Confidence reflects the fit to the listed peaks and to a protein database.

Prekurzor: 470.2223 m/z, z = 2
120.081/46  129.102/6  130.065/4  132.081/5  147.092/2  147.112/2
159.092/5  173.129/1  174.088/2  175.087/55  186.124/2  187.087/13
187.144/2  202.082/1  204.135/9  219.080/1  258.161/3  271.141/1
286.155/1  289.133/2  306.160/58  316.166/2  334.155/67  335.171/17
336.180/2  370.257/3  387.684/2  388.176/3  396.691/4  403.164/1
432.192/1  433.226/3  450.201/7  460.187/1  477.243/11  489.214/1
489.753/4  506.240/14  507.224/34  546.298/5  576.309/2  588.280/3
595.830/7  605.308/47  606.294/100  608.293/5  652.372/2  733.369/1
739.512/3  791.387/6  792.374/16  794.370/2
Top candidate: FWVGN(deam)MGK, 99%
Modifications: deamidation on N5 | Formula: C44H62N10O11S | Monoisotopic mass: 938.4320 Da | Precursor mass error: -2.1 ppm | Intensity explained: 65% | Source protein: Peroxisomal acyl-coenzyme A oxidase 3 (ACOX3, O15254) | Position in protein: 195-202 | Protein's organism: Homo sapiens | Precursor neutral mass: 938.430 Da
Annotated peaks: [(120.08, "immonium F"), (129.10, "y1-H2O+"), (147.11, "y1+"), (159.09, "immonium W"), (186.12, "y2-H2O+"), (204.14, "y2+"), (258.16, "int WV-CO"), (286.16, "int WV"), (306.16, "a2+"), (334.16, "b2+"), (335.17, "y3+"), (388.18, "y7-NH3++"), (396.69, "y7++"), (403.16, "int VGN(deam)M"), (432.19, "y4-H2O+"), (433.23, "b3+"), (450.20, "y4+"), (507.22, "y5+"), (606.29, "y6+"), (792.37, "y7+")]

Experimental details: Organism: Homo sapiens. The protease used was trypsin. The spectra were recorded with HCD fragmentation.